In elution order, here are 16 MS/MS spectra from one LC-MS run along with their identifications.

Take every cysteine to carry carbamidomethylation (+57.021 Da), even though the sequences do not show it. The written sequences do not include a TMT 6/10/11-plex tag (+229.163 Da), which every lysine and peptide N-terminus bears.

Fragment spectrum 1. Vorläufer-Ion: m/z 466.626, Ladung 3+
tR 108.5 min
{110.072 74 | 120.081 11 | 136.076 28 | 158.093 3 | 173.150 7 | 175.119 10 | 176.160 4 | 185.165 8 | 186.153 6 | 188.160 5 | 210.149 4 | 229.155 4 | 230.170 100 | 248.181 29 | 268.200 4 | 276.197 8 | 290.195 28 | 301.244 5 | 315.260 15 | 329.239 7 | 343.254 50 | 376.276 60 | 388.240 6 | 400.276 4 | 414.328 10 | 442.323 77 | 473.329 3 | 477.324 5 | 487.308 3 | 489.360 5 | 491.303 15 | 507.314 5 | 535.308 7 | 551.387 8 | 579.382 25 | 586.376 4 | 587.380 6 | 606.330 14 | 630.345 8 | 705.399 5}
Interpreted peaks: y1+ +K 376.276, y2+ +D 491.303, y3+ +D 606.330, y4+ +V 705.399, b1+ +L 343.254, b2+ +V 442.323, b3+ +H 579.382, b3++ 290.195, a1+ 315.260, a2+ 414.328, a3+ 551.387, Imm-H 110.072, whole tag 230.170
Likeliest peptide: LVHLVDDK at M+1
Certainty: 99%

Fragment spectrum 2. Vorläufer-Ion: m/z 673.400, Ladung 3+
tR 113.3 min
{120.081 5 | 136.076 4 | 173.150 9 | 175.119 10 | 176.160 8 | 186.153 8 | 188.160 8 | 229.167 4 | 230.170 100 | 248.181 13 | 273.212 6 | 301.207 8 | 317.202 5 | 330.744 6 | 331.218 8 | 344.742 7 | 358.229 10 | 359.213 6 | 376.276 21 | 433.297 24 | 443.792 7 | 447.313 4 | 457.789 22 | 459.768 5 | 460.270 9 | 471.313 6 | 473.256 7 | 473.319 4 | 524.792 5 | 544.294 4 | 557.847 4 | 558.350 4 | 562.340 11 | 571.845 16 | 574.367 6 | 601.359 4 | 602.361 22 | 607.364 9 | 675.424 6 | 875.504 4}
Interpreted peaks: y1+ +K 376.276, y2+ +G 433.297, y3+ +E 562.340, y4+ +L 675.424, y6+ +AE 875.504, b1+ +T 331.218, b2++ +K 344.742, b4++ +PE 457.789, b6++ +VE 571.845, b7++ +A 607.364, whole tag 230.170
Likeliest peptide: TKPEVEAELEGK at M+1
Certainty: 99%

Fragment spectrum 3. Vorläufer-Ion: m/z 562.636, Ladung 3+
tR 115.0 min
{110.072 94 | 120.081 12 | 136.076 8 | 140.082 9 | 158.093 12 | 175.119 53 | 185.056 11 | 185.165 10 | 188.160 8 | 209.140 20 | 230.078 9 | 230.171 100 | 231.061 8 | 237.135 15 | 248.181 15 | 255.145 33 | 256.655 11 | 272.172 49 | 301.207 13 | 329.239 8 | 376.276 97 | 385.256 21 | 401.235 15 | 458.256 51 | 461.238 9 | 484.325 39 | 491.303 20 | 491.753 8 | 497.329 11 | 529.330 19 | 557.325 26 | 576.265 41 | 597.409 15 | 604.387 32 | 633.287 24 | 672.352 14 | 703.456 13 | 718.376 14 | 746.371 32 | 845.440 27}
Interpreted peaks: y1+ +R 175.119, y2+ +P 272.172, y3+ +L 385.256, y4+ +V 484.325, y5+ +L 597.409, b2+ +GN 401.235, b3+ +G 458.256, b4+ +V 557.325, b5+ +D 672.352, y1-NH3+ 158.093, y2-NH3+ 255.145, a4+ 529.330, whole tag 230.171
Likeliest peptide: GNGVDDNDALVLPR at M+2
Certainty: 99%

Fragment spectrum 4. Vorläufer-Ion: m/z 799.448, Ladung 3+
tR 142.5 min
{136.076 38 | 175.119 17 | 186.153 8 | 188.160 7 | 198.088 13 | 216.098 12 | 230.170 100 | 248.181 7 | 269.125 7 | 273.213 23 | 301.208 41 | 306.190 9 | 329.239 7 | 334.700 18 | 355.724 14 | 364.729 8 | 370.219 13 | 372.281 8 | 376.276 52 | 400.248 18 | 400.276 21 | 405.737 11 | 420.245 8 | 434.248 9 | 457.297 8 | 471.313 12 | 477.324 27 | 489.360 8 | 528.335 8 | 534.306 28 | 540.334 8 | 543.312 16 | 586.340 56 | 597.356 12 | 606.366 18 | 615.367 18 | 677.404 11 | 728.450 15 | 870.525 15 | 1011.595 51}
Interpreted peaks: y1+ +K 376.276, y2+ +T 477.324, y3+ +E 606.366, y4+ +A 677.404, b1+ +V 329.239, b2+ +Q 457.297, b3+ +A 528.335, b4+ +S 615.367, b5+ +I 728.450, b7+ +AA 870.525, b4-H2O+ 597.356, Imm-Y 136.076, whole tag 230.170
Likeliest peptide: VQASIAANTYVVSGQAETK at M+1
Certainty: 99%

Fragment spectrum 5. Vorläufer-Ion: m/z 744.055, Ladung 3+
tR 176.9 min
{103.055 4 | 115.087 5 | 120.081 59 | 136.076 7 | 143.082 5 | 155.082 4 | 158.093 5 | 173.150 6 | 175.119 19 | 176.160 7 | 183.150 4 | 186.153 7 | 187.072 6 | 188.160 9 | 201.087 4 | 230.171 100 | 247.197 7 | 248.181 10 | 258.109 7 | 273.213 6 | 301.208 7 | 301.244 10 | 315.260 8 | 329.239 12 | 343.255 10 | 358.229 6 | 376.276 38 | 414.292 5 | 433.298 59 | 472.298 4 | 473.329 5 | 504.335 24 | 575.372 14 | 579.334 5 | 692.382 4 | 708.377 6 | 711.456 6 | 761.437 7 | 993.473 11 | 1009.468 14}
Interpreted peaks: y1+ +K 376.276, y2+ +G 433.298, y3+ +A 504.335, y4+ +A 575.372, y6+ +GE 761.437, b1+ +V 329.239, b4+ +YAE 692.382, b7+ +EGD 993.473, a1+ 301.244, int. AGE 258.109, Imm-Y 136.076, whole tag 230.171
Likeliest peptide: VYAEEGDYVAAAGEAAGK at M+1
Certainty: 90%

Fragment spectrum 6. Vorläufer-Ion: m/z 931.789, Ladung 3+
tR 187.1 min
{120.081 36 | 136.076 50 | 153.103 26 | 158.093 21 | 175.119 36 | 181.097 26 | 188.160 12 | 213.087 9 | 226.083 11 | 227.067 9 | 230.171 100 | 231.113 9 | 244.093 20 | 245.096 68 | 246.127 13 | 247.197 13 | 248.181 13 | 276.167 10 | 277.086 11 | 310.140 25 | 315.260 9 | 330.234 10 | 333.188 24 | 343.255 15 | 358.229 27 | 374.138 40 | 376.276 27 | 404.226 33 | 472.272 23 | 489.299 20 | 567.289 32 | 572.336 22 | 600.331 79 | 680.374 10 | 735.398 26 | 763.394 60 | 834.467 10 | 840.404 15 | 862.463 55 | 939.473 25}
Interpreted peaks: y1+ +R 175.119, y2+ +T 276.167, y3+ +G 333.188, y4+ +A 404.226, y5+ +Y 567.289, y6+ +I 680.374, y7+ +C 840.404, y8+ +V 939.473, b1+ +Q 358.229, b2+ +N 472.272, b3+ +Q 600.331, b4+ +Y 763.394, b5+ +V 862.463, y1-NH3+ 158.093, a1+ 330.234, a3+ 572.336, a4+ 735.398, a5+ 834.467, int. QD 244.093, int. PM[Oxidation] 245.096, int. M[Oxidation]E 277.086, int. PM[Oxidation]E 374.138, Imm-F 120.081, Imm-Y 136.076, whole tag 230.171
Likeliest peptide: QNQYVPM[Oxidation]EFQDQVVCIYAGTR at M+2
Certainty: 98%

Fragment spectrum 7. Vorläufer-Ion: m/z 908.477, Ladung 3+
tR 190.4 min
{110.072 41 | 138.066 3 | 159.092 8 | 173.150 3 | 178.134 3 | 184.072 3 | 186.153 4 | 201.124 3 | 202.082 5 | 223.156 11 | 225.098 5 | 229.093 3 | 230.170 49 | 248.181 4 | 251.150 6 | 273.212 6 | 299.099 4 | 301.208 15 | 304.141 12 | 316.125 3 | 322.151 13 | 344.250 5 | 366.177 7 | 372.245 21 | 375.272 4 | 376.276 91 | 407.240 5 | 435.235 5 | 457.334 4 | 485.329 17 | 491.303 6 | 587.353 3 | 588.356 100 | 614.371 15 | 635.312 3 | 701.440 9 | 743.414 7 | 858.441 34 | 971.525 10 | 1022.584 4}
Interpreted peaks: y1+ +K 376.276, y2+ +D 491.303, y3+ +P 588.356, y4+ +I 701.440, y7+ +PSH 1022.584, b1+ +A 301.208, b2+ +A 372.245, b3+ +I 485.329, b4+ +E 614.371, b5+ +E 743.414, b6+ +D 858.441, b7+ +I 971.525, a1+ 273.212, a2+ 344.250, a3+ 457.334, int. SN-H2O 184.072, int. IS 201.124, int. SN 202.082, int. HI-CO 223.156, int. SH 225.098, int. NN 229.093, int. HI 251.150, int. PSH-H2O 304.141, int. SNN 316.125, int. PSH 322.151, int. PSHI 435.235, Imm-H 110.072, Imm-W 159.092, whole tag 230.170
Likeliest peptide: AAIEEDISNNIWDPSHIPDK at M+1
Certainty: 98%

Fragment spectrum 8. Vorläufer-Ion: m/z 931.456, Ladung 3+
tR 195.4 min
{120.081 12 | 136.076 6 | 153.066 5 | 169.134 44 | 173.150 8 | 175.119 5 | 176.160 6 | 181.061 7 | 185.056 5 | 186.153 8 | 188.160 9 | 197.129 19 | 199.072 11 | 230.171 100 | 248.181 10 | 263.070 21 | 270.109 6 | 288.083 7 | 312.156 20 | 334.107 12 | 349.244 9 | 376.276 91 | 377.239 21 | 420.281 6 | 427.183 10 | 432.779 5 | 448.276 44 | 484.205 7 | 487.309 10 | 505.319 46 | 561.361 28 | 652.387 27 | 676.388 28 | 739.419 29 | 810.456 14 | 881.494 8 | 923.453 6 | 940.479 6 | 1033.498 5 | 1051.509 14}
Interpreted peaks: y1+ +K 376.276, y2+ +E 505.319, y3+ +F 652.387, y4+ +S 739.419, y5+ +A 810.456, y6+ +A 881.494, b1+ +F 377.239, b2+ +A 448.276, b3+ +I 561.361, b4+ +D 676.388, b6+ +CS 923.453, b7+ +Q 1051.509, y2-H2O+ 487.309, b7-H2O+ 1033.498, a1+ 349.244, a2+ 420.281, int. PV-CO 169.134, int. PV 197.129, int. M[Oxidation]D 263.070, int. DDG 288.083, int. PVD 312.156, int. M[Oxidation]DA 334.107, int. PVDD 427.183, int. PVDDG 484.205, Imm-F 120.081, whole tag 230.171
Likeliest peptide: FAIDCSQPVDDGIM[Oxidation]DAASFEK at M+2
Certainty: 98%

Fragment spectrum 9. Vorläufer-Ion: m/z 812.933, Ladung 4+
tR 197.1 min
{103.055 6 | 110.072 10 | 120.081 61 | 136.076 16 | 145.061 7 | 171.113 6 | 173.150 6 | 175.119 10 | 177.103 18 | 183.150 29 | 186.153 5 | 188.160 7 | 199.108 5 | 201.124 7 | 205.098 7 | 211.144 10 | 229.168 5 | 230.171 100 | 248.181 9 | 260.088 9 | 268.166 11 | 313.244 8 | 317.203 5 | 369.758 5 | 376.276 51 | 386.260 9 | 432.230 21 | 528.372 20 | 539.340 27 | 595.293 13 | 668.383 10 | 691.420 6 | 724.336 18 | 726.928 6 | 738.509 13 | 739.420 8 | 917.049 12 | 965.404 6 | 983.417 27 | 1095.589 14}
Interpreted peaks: y1+ +K 376.276, y2+ +Y 539.340, y3+ +E 668.383, y4+ +A 739.420, y8+ 1095.589, y9++ +K 726.928, y13++ 917.049, b1+ +S 317.203, b2+ +D 432.230, b3+ +Y 595.293, b4+ +E 724.336, b7+ +SGD 983.417, b7-H2O+ 965.404, int. SG 145.061, int. LG 171.113, int. GF-CO 177.103, int. PL-CO 183.150, int. PT 199.108, int. GF 205.098, int. PL 211.144, int. SGD 260.088, int. PLG 268.166, int. GLK 528.372, int. PLGLK 738.509, Imm-F 120.081, Imm-Y 136.076, whole tag 230.171
Likeliest peptide: SDYESGDLGFDPLGLKPTSAAEYK at M+1
Certainty: 99%

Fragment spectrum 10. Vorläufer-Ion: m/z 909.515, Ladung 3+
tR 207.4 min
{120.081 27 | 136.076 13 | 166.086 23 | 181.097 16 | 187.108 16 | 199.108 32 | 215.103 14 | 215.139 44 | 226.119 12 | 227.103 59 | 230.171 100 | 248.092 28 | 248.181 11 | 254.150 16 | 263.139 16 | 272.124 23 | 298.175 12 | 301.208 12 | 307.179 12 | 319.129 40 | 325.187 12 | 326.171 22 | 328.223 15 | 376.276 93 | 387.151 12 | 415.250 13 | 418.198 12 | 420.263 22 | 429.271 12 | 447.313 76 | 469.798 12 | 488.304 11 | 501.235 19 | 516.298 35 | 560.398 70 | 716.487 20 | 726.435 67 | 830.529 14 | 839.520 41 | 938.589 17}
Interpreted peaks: y1+ +K 376.276, y2+ +A 447.313, y3+ +L 560.398, y5+ +GV 716.487, y6+ +N 830.529, b1+ +A 301.208, b2+ +N 415.250, b3+ +T 516.298, b5+ +PI 726.435, b6+ +L 839.520, b7+ +V 938.589, a3+ 488.304, int. TP-H2O 181.097, int. VD-CO 187.108, int. TP 199.108, int. VD 215.103, int. PE 227.103, int. VDG 272.124, int. PEV 326.171, int. DGVD 387.151, whole tag 230.171
Likeliest peptide: ANTPILVDGVDVM[Oxidation]PEVNGVLAK at M+1
Certainty: 98%

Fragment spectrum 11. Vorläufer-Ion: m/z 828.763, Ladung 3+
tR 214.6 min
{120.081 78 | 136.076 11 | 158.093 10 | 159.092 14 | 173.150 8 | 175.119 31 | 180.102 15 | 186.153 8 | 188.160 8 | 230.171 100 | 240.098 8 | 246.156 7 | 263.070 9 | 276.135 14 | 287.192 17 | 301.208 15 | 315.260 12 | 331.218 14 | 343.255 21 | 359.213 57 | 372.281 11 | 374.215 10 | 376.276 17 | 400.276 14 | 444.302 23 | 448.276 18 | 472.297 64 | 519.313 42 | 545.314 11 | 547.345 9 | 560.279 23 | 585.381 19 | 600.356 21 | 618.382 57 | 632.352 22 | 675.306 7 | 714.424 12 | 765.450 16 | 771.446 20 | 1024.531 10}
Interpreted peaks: y1+ +R 175.119, y2+ +A 246.156, y3+ +Q 374.215, y5+ +GE 560.279, y6+ +D 675.306, b1+ +A 301.208, b2+ +F 448.276, b3+ +A 519.313, b4+ +V 618.382, b5+ +F 765.450, y1-NH3+ 158.093, Imm-F 120.081, whole tag 230.171
Likeliest peptide: AFAVFQQGGVIM[Oxidation]DVVDGEQAR at M+2
Certainty: 99%

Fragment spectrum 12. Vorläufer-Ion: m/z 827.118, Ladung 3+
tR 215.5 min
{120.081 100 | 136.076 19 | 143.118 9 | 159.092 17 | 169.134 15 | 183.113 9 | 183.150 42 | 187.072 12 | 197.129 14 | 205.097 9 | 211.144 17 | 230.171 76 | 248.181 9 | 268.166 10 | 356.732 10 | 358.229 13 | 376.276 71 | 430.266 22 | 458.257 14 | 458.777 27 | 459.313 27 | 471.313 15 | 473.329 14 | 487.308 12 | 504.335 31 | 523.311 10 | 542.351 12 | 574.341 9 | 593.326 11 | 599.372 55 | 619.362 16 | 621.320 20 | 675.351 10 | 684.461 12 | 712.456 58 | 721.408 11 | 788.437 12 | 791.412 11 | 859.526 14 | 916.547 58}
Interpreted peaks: y1+ +K 376.276, y2+ +Q 504.335, y3+ +D 619.362, y5+ +GD 791.412, b2+ +AG 358.229, b3+ +I 471.313, b4+ +A 542.351, b5+ +G 599.372, b6+ +L 712.456, b7+ +F 859.526, b8+ +G 916.547, y2-NH3+ 487.308, a6+ 684.461, int. GE 187.072, int. FG 205.097, Imm-F 120.081, whole tag 230.171
Likeliest peptide: AGIAGLFGLAGEVNSTGDDQK at M+1
Certainty: 99%

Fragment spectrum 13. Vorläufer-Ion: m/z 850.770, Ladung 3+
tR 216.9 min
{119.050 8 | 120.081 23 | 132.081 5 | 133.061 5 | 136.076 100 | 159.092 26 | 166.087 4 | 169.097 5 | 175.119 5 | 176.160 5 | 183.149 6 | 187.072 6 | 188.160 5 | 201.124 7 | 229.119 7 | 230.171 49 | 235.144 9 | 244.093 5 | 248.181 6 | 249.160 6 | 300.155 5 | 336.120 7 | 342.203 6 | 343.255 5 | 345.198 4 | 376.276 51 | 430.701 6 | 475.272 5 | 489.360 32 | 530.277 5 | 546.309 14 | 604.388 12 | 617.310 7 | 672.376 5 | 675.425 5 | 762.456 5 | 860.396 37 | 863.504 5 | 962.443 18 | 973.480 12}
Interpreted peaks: y1+ +K 376.276, y2+ +L 489.360, y3+ +D 604.388, y4+ +A 675.425, y5+ +S 762.456, y6+ +T 863.504, b3+ +SGT 475.272, b4+ +A 546.309, b7+ +WDD 962.443, int. AD 187.072, int. DL-CO 201.124, int. DL 229.119, int. ADL 300.155, int. YGD 336.120, Imm-Y 136.076, Imm-W 159.092, whole tag 230.171
Likeliest peptide: SGTAWDDYLYGDLTSADLK at M+1
Certainty: 99%

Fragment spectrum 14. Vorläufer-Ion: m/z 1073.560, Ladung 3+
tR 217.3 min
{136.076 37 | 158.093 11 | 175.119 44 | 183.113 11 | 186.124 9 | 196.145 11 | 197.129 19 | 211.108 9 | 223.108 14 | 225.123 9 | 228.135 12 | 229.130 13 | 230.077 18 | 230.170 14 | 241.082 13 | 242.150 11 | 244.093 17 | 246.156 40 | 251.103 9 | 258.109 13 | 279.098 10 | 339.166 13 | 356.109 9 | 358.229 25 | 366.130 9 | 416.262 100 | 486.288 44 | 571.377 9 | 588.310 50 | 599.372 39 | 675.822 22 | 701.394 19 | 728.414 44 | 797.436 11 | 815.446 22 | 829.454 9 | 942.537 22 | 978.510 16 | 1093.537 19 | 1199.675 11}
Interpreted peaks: y1+ +R 175.119, y2+ +A 246.156, y4+ +GI 416.262, y6+ +GD 588.310, y7+ +I 701.394, y8+ +Q 829.454, y9+ +L 942.537, y12+ +GTV 1199.675, b1+ +Q 358.229, b2+ +Q 486.288, b3+ +I 599.372, b4+ +E 728.414, b5+ +S 815.446, b6+ +Y 978.510, b7+ +D 1093.537, y1-NH3+ 158.093, y2-NH3+ 229.130, b5-H2O+ 797.436, a3+ 571.377, int. SY-CO 223.108, int. VQ 228.135, int. DN 230.077, int. QI 242.150, int. DQ 244.093, int. SY 251.103, int. QE 258.109, int. YD 279.098, int. SYD 366.130, Imm-Y 136.076, whole tag 230.170
Likeliest peptide: QQIESYDQEVQIDNVGTVLQIGDGIAR at M+1
Certainty: 99%

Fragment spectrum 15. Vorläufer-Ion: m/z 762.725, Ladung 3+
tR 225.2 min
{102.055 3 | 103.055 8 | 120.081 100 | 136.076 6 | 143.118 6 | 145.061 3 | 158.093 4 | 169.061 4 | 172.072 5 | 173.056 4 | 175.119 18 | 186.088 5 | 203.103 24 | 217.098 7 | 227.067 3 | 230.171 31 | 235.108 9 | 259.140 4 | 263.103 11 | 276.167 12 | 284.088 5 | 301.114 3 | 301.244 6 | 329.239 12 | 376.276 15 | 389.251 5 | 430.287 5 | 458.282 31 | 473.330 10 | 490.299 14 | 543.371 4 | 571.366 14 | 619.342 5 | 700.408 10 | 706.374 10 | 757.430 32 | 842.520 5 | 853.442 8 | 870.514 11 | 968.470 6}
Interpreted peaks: y1+ +R 175.119, y2+ +T 276.167, y3+ +L 389.251, y4+ +T 490.299, y5+ +E 619.342, y6+ +S 706.374, y7+ +F 853.442, y8+ +D 968.470, b1+ +V 329.239, b2+ +E 458.282, b3+ +I 571.366, b4+ +E 700.408, b5+ +G 757.430, b6+ +L 870.514, y1-NH3+ 158.093, y2-NH3+ 259.140, a1+ 301.244, a2+ 430.287, a3+ 543.371, a6+ 842.520, int. DG-CO 145.061, int. DG 173.056, int. GQ 186.088, int. FS-H2O 217.098, int. FS 235.108, int. FD 263.103, int. DGQ 301.114, Imm-E 102.055, Imm-F 120.081, whole tag 230.171
Likeliest peptide: VEIEGLFDGQDFSETLTR at M+1
Certainty: 99%

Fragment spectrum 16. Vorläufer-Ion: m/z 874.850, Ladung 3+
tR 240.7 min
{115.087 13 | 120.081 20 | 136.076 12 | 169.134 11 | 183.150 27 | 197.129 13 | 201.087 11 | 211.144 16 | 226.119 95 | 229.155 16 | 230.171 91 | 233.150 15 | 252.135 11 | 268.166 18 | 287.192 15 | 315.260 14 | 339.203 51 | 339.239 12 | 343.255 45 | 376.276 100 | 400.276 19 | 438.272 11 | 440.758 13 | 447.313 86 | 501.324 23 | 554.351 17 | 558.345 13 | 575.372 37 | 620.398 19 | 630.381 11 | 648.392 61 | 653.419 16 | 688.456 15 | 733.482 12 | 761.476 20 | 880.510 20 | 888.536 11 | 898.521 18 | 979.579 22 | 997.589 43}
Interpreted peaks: y1+ +K 376.276, y2+ +A 447.313, y3+ +Q 575.372, y4+ +L 688.456, y6+ +AE 888.536, b1+ +L 343.255, b3+ +PN 554.351, b4+ +V 653.419, b7+ +SAS 898.521, b8+ +V 997.589, y3-NH3+ 558.345, b7-H2O+ 880.510, b8-H2O+ 979.579, a1+ 315.260, int. VP-CO 169.134, int. VP 197.129, int. EA 201.087, int. PQ 226.119, int. PQL 339.203, int. VPQL 438.272, whole tag 230.171
Likeliest peptide: LPNVSASVPQLVEAVAELQAK at M+1
Certainty: 99%

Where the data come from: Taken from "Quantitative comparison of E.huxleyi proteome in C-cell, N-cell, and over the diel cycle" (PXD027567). Species of origin: Emiliania huxleyi. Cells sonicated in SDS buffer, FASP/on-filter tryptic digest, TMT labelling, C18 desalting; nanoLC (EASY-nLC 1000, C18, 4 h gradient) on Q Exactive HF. Digestion: trypsin. MS instrument: Q Exactive HF | fragmentation: HCD.